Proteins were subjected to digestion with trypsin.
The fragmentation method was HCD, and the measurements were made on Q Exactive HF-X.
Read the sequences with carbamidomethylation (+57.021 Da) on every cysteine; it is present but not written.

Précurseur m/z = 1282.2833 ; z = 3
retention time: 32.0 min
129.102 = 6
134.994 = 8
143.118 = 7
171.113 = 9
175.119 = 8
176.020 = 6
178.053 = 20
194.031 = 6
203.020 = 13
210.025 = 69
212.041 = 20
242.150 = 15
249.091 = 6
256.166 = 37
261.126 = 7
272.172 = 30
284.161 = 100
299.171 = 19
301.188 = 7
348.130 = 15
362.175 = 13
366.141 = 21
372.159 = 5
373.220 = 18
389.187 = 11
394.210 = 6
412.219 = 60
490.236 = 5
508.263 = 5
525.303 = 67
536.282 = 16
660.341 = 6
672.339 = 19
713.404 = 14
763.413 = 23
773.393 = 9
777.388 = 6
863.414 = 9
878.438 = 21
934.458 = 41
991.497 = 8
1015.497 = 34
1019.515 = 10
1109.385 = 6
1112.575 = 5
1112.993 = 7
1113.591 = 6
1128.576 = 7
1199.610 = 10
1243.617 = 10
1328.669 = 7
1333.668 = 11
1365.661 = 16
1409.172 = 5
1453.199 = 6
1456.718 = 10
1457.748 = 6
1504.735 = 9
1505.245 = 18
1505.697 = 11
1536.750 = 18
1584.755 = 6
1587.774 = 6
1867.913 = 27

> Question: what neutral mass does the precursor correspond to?
That works out to 3843.828 Da: (m/z − 1.00728) × 3.

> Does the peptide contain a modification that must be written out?
Modified: yes (acetylation on the N-terminus, oxidation on M6 and oxidation on M13).

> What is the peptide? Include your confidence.
[Acetyl]-AGLQLM[Oxidation]TPASSPM[Oxidation]GPFFGLPWQQEAIHDNIYTPR - 0.99

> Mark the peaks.
internal GL-CO: 143.118
internal GL: 171.113
y1: 175.119
internal LQ: 242.150
internal M[Oxidation]T: 249.091
a3: 256.166
internal LM[Oxidation]: 261.126
y2: 272.172
b3: 284.161
internal GLQ: 299.171
internal LM[Oxidation]T: 362.175
y3: 373.220
internal QLM[Oxidation]: 389.187
b4-H2O: 394.210
b4: 412.219
internal QLM[Oxidation]T: 490.236
b5: 525.303
y4: 536.282
b6: 672.339
y6: 763.413
b7: 773.393
y7: 878.438
y15++: 934.458
y8: 1015.497
y17++: 1019.515
y9: 1128.576
y10: 1199.610
y21++: 1243.617
y11: 1328.669
y23-CH4SO++: 1333.668
y23++: 1365.661
y24++: 1409.172
y12: 1456.718
y27-CH4SO++: 1504.735
y27-CH4SO++ M+1: 1505.245
y27++: 1536.750
y15: 1867.913

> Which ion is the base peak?
m/z 284.161: b3, the first 3 residues (AGL), charge 1+.

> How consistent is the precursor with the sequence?
By calculation the m/z is 1282.2869, which means an error of -2.8 ppm.

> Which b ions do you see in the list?
b3, b4, b5, b6 and b7.